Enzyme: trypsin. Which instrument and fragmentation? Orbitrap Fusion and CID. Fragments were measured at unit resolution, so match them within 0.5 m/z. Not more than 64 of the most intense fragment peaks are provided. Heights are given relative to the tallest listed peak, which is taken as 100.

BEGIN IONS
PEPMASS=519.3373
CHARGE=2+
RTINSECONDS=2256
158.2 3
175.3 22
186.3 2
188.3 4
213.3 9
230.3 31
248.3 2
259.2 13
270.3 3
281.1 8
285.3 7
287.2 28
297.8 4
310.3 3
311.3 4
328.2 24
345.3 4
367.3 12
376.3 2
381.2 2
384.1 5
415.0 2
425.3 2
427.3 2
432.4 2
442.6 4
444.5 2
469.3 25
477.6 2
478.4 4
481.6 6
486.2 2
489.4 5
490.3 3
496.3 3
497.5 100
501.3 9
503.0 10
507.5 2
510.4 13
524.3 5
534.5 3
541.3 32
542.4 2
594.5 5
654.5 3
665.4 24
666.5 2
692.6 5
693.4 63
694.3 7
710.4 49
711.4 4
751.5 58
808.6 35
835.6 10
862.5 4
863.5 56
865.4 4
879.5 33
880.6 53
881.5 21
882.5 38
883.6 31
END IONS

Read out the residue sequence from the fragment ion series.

Precursor record: m/z 519.3373 | charge 2+ | neutral mass 1036.660 Da.

The y series goes from the C-terminus, and its starting value is water plus a proton (19.018):
y1 175.3: +156.3 = R
y ion 345.3: +170.0 = tentatively A + V, or G + L/I, order unknown
y ion 541.3: +196.0 = tentatively P + V, order unknown
y ion 654.5: +113.2 = L/I
y ion 751.5: +97.0 = P
The gap from the last y ion to the whole peptide (MH+) is 286.2, which corresponds to G with the terminal +229.16

b series | from N-terminus | start H+ (1.007):
b1 287.2: +286.2 = G with the terminal +229.16
b2 384.1: +96.9 = P
b3 497.5: +113.4 = L/I
b4 594.5: +97.0 = P
b5 693.4: +98.9 = V
b ion 863.5: +170.1 = tentatively A + V, or G + L/I, order unknown
Last b -> MH+ - H2O (whole peptide): 156.2 = R

That gives [TMT6plex]-GPLPV[170.1]R; these steps do not settle the rest. Mass does not tell L from I, so L stands for either.

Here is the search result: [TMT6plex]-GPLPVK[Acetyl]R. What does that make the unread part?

K[Acetyl] weighs 170.106, for the gap of 170.1.
Whole peptide: calculated 1036.660 Da, measured 1036.660.

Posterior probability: 99%
What each peak is: 497.5 [b3+]; 693.4 [b5+]; 751.5 [y6+]; 863.5 [b6+]; 541.3 [y4+]; 287.2 [b1+]; 469.3 [a3+]; 175.3 [y1+]; 510.4 [precursor-H2O++]; 259.2 [a1+]; 835.6 [a6+]; 694.3 [b5+ isotope]; 524.3 [y4-NH3+]; 384.1 [b2+]; 594.5 [b4+]; 345.3 [y2+]; 158.2 [y1-NH3+]; 654.5 [y5+]; 427.3 [y3-NH3+]; 376.3 [y6++]; 542.4 [y4+ isotope]